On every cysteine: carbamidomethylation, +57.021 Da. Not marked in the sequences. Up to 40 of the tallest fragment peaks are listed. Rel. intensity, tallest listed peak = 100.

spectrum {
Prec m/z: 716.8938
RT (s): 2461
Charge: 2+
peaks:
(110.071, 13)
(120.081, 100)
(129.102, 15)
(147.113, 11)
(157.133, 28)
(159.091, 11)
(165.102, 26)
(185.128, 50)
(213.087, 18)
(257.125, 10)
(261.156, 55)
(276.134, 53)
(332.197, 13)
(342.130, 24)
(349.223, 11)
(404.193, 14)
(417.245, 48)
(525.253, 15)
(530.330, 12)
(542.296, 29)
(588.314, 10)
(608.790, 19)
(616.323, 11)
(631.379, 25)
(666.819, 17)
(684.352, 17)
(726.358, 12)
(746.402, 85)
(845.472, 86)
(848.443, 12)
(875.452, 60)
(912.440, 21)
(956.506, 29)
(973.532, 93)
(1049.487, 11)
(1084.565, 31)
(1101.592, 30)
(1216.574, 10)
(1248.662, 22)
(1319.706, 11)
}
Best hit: IAFQQVDTIGVGGK - 99%
Chemical formula: C64H105N17O20
Calculated monoisotopic mass: 1431.7722 Da
Mass error: +0.6 ppm
Matched intensity: 75%
Bonds covered: 11 of 13
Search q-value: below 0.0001
Order taken from the database: G10-V11
Fragment annotation: F immonium at 120.081 | y1-H2O at 129.102 | y1 at 147.113 | a2 at 157.133 | b2 at 185.128 | int. QQ at 257.125 | y3 at 261.156 | int. FQ at 276.134 | b3 at 332.197 | int. FQQ at 404.193 | y5 at 417.245 | y6 at 530.330 | y11-H2O^2+ at 542.296 | b5 at 588.314 | y12-NH3^2+ at 616.323 | y7 at 631.379 | y8 at 746.402 | y9 at 845.472 | y10-NH3 at 956.506 | y10 at 973.532 | y11-NH3 at 1084.565 | y11 at 1101.592 | y12 at 1248.662 | y13 at 1319.706

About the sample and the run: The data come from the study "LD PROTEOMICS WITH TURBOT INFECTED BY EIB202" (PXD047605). Taxonomy: Scophthalmus maximus. enzyme=trypsin. Precursors were fragmented using HCD; instrument: Q Exactive HF.